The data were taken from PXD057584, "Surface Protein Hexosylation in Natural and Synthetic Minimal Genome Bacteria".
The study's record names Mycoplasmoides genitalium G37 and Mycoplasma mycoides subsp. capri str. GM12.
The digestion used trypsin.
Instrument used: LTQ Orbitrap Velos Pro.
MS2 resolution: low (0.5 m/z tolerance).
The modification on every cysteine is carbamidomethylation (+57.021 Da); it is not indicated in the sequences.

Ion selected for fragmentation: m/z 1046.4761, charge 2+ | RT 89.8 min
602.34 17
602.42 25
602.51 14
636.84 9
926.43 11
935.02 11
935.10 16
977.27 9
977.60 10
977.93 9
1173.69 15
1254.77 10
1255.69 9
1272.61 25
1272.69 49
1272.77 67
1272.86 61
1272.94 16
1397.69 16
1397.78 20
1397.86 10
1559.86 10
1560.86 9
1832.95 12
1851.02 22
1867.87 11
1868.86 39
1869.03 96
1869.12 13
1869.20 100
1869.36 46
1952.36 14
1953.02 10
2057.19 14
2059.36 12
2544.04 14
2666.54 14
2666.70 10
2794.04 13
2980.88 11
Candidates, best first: {"VCSWYDNESSYVSQLVR": "about even, 60%"}
Peak annotations:
ion	m/z
y5	602.42
y13	1559.86
y13 iso1	1560.86
y15	1832.95